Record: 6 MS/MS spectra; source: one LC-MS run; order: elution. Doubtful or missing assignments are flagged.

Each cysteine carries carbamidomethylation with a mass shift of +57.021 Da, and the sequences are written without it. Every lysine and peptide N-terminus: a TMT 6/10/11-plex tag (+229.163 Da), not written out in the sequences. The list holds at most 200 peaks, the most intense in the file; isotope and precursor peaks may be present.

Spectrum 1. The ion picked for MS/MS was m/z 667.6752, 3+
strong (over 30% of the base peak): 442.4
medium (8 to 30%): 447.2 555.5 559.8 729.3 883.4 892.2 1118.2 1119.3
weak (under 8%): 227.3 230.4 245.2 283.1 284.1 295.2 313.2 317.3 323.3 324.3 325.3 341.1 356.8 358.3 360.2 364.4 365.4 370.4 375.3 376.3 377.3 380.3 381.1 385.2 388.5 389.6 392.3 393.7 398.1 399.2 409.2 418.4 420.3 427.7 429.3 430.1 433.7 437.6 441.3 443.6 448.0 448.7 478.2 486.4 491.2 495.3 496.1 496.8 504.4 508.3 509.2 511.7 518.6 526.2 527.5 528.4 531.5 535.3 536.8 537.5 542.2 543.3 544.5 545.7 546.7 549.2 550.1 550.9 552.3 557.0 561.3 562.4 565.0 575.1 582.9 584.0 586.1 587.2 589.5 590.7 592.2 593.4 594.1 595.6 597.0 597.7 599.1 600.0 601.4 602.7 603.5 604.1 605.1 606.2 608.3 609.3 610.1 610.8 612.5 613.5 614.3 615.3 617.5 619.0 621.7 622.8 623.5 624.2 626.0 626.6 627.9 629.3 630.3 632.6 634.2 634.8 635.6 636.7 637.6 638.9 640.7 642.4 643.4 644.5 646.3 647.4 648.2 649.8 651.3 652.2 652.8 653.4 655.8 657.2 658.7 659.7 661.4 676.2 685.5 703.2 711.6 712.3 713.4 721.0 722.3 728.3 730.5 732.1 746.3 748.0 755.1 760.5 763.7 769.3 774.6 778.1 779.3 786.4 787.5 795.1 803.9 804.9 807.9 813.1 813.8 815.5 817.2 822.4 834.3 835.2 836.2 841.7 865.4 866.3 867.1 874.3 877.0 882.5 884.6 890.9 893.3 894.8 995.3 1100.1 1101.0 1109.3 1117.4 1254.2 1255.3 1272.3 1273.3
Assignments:
y1 +K: 376.3
y2 +A: 447.2
y3 +N: 561.3
y5 +PA: 729.3
y6 +G: 786.4
y7 +P: 883.4
y7 2+: 442.4
y9 2+ +PE: 555.5
y11 2+ +GG: 612.5
y12 2+ +G: 640.7
b7: 835.2
b8 +G: 892.2
b10 +PE: 1118.2
b10 2+: 559.8
b12 +PG: 1272.3
b12 2+: 636.7
b8-H2O 2+: 437.6
b12-H2O 2+: 627.9
y1 iso1: 377.3
y2 iso1: 448.0
y3 iso1: 562.4
y6 iso1: 787.5
b7 iso1: 836.2
b8 iso1: 893.3
b10 iso1: 1119.3
b12 iso1: 1273.3
First choice: SAM[+15.9949]GEGGGPEPGPANAK
Match confidence: very strong, 99%
Other contenders: none close

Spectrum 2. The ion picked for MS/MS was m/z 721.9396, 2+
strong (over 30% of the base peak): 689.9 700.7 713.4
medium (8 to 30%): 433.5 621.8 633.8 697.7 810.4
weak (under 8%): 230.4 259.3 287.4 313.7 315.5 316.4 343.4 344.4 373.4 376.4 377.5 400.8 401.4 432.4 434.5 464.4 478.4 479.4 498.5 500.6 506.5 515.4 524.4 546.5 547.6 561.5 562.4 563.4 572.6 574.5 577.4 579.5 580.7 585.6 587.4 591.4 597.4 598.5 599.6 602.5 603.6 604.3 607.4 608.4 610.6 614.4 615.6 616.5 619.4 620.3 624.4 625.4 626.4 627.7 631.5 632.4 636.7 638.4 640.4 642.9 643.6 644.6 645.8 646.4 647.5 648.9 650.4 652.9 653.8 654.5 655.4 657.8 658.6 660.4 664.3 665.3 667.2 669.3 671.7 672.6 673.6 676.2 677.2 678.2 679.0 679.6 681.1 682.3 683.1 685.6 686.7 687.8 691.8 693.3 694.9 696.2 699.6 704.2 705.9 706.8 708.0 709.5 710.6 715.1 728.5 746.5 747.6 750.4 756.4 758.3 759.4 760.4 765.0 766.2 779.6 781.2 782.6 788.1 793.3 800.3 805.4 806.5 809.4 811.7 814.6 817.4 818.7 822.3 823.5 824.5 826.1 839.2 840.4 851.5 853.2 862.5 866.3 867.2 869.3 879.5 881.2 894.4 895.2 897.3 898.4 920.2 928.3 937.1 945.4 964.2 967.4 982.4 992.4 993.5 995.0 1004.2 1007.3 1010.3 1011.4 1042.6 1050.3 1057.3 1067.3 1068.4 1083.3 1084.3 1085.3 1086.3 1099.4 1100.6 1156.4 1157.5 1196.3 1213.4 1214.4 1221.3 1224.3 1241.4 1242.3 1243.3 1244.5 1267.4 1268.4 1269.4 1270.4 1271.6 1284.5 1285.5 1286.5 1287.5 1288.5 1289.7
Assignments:
y1 +K: 376.4
y2 +G: 433.5
y3 +I: 546.5
y4 +S: 633.8
y5 +I: 746.5
y6 +A: 817.4
y8 +PQ: 1042.6
b5: 626.4
b6 +A: 697.7
b7 +I: 810.4
b8-H2O: 879.5
a7: 782.6
y1 iso1: 377.5
y2 iso1: 434.5
y3 iso1: 547.6
y5 iso1: 747.6
First choice: GGGPQAISIGK
Match confidence: very strong, 99%
Other contenders: none close

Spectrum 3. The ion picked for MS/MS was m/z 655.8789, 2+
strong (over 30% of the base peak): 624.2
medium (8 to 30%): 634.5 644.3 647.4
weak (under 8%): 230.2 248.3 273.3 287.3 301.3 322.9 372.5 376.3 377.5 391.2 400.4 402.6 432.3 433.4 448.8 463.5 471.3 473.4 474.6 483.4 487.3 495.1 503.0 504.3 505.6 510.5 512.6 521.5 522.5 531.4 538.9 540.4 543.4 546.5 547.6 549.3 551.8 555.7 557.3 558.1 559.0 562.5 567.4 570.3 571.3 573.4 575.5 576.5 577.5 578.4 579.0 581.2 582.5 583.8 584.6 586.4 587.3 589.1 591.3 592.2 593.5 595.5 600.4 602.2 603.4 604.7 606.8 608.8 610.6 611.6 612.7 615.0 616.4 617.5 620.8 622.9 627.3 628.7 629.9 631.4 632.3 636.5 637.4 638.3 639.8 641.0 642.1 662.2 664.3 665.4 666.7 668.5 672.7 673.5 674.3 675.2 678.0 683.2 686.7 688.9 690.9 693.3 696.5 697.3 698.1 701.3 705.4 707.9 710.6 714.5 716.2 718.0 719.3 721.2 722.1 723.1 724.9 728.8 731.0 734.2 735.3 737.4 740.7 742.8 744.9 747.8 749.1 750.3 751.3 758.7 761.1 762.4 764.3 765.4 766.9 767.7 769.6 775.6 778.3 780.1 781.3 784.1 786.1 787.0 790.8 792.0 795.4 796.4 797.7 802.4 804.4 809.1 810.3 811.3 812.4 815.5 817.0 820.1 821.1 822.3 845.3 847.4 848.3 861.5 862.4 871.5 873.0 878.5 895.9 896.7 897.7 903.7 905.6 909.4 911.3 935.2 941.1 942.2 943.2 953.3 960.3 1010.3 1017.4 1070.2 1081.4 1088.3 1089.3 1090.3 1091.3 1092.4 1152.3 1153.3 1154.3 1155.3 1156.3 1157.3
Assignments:
y1 +K: 376.3
y2 +S: 463.5
y5 +GPF: 764.3
y3-NH3: 593.5
y1 iso1: 377.5
y5 iso1: 765.4
First choice: GLM[+15.9949]GPFSK
Match confidence: moderate, 70%
Other contenders: none close

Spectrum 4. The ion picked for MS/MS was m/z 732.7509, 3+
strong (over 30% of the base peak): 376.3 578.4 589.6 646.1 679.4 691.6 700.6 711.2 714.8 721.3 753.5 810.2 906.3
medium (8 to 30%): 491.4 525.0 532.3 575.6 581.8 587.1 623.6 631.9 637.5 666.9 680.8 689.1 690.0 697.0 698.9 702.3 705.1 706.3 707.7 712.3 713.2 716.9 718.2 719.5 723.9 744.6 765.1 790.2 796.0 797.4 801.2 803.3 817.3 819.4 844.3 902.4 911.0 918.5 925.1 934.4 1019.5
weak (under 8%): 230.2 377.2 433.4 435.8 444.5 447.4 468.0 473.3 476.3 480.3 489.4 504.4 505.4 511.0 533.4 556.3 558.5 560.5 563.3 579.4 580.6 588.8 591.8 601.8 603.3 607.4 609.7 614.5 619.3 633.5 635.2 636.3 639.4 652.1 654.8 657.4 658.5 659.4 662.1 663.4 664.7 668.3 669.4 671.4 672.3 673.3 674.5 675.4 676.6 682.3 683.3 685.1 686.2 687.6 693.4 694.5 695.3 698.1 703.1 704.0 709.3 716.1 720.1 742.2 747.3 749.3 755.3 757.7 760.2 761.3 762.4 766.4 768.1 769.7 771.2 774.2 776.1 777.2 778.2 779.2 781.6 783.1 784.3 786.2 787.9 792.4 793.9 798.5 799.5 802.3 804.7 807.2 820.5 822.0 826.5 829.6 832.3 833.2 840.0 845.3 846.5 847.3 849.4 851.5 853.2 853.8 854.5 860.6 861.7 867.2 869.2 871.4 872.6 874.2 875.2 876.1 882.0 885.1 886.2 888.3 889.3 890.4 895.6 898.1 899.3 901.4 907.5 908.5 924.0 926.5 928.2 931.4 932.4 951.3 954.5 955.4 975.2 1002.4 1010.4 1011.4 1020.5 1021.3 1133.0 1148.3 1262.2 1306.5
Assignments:
y1 +K: 376.3
y2 +D: 491.4
y3 +S: 578.4
y5 +QL: 819.4
y6 +S: 906.3
y7 +L: 1019.5
y9 2+ +NE: 631.9
y10 2+ +H: 700.6
b3 +VLN: 556.3
b4 +L: 669.4
b5 +Q: 797.4
b7 2+ +HN: 525.0
b8 2+ +E: 589.6
b9 2+ +L: 646.1
b11 2+ +SQ: 753.5
b12 2+ +L: 810.2
b14 2+ +SD: 911.0
y4 or y10-H2O 2+: 691.6
b6 or y14 2+: 934.4
y1 iso1: 377.2
y3 iso1: 579.4
b5 iso1: 798.5
y5 iso1: 820.5
y6 iso1: 907.5
y7 iso1: 1020.5
First choice: VLNLQHNELSQLSDK
Match confidence: very strong, 99%
Other contenders: none close

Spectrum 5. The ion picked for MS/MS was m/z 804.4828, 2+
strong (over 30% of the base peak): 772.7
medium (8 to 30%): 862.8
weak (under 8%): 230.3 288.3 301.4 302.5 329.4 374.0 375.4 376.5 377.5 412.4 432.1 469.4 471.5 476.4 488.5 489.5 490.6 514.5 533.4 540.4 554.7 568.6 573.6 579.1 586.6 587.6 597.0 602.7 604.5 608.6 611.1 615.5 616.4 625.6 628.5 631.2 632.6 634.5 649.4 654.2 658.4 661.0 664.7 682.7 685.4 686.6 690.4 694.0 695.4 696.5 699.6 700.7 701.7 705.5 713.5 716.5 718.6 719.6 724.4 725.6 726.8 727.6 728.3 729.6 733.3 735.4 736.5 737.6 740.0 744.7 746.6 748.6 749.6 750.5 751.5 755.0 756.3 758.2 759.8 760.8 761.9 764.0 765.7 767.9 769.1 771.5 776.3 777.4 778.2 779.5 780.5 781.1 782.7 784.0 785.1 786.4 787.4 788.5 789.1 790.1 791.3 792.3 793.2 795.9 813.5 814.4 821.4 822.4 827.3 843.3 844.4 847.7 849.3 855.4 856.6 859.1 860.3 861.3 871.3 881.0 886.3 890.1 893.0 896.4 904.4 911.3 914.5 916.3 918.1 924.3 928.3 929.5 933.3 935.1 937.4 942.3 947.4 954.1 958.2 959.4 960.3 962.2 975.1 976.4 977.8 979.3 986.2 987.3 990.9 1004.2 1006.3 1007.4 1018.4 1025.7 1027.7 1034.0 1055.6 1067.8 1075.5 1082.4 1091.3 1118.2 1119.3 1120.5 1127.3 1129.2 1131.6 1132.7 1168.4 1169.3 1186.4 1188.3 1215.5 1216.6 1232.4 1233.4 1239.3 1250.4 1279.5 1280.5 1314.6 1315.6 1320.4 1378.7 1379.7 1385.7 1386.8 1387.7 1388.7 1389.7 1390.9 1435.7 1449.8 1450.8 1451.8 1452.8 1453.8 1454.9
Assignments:
y1 +K: 376.5
y2 +L: 489.5
y3 +I: 602.7
y5 +PY: 862.8
y8 +GVN: 1132.7
b1 +V: 329.4
b4 +M[+15.9949]GV: 632.6
b5 +N: 746.6
y1 iso1: 377.5
y2 iso1: 490.6
First choice: VM[+15.9949]GVNPYILK
Match confidence: very strong, 99%
Other contenders: none close

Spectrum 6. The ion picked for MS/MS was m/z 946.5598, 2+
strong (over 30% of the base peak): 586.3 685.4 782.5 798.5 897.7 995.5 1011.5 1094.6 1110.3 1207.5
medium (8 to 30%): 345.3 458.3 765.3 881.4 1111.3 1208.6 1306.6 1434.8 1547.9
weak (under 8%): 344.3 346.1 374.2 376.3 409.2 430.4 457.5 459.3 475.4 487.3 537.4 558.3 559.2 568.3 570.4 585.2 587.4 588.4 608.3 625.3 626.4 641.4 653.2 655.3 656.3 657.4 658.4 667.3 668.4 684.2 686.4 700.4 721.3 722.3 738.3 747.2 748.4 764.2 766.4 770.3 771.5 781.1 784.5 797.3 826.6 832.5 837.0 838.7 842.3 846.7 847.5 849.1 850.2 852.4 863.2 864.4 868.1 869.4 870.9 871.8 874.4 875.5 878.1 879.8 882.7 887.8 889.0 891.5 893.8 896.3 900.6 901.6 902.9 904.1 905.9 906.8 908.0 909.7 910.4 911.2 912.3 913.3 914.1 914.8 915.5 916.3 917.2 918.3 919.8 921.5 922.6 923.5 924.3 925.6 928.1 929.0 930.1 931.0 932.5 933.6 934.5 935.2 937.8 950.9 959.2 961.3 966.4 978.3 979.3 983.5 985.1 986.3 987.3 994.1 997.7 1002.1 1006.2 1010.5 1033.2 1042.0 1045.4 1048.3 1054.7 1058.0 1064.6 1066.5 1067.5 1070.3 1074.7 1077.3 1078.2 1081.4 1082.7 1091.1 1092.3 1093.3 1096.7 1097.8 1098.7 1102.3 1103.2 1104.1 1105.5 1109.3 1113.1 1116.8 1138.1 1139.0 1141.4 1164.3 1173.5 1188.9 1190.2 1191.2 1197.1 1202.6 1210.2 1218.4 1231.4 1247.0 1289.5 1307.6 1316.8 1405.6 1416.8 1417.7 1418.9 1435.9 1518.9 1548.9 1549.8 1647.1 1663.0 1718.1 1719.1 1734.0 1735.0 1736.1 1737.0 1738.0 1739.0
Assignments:
y7: 782.5
y8 +V: 881.4
y9 +N: 995.5
y10 +V: 1094.6
y11 +I: 1207.5
y12 +V: 1306.6
y13 +Q: 1434.8
y14 +I: 1547.9
b1 +D: 345.3
b2 +I: 458.3
b3 +Q: 586.3
b5 +VI: 798.5
b6 +V: 897.7
b7 +N: 1011.5
y7-H2O: 764.2
y13-NH3: 1417.7
a2: 430.4
a3: 558.3
a4: 657.4
a5: 770.3
a6: 869.4
a7: 983.5
a8: 1082.7
y6 or b4: 685.4
y7-NH3 or y14-H2O 2+: 765.3
b2 iso1: 459.3
b3 iso1: 587.4
y11 iso1: 1208.6
y12 iso1: 1307.6
y13-NH3 iso1: 1418.9
y13 iso1: 1435.9
y14 iso1: 1548.9
First choice: DIQVIVNVPPTIQAR
Match confidence: very strong, 99%
Other contenders: none close

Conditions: The sample originates from Homo sapiens. Experimental condition: run type: fraction series; material: hiPSC-derived pancreatic endocrine cells and adult pancreatic islets (mixed in TMT pool); extract: basic pH reversed-phase peptide fraction. The digesting enzyme was trypsin. Acquisition details: instrument Orbitrap Fusion, fragmentation CID. Expect fragment mass errors of up to 0.5 m/z.